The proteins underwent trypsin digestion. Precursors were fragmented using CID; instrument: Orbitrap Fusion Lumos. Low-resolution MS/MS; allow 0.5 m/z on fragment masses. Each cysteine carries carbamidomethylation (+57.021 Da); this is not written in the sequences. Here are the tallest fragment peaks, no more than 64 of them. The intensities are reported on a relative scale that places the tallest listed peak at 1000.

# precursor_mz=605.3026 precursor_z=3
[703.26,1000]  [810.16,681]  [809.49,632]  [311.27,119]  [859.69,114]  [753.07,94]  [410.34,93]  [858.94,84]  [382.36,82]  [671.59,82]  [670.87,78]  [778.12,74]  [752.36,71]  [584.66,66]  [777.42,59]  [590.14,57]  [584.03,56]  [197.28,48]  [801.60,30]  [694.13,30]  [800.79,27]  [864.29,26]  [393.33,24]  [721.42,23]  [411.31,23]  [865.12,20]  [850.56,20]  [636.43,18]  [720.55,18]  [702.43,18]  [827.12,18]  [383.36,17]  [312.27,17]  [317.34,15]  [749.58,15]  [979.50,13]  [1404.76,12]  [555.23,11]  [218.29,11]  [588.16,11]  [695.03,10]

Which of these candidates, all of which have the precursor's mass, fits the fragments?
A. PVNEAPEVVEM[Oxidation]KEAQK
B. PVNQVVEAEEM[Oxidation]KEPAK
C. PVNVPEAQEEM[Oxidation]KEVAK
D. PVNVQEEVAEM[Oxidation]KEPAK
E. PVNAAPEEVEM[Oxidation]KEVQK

The answer is C. A count of matched b and y ions gives 5 for A, 6 for B, 16 for C, 9 for D and 8 for E.

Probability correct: 99%
Annotated peaks: 317.34 y3 +VAK, 721.42 y6 +M[Oxidation]KE, 850.56 y7 +E, 979.50 y8 +E, 590.14 y10++ +AQ, 1404.76 y12 +PE, 703.26 y12++, 752.36 y13++ +V, 809.49 y14++ +N, 858.94 y15++ +V, 197.28 b2 +PV, 311.27 b3 +N, 410.34 b4 +V, 636.43 b6 +PE, 694.13 y12-H2O++, 393.33 b4-NH3, 382.36 a4, 411.31 b4 isotope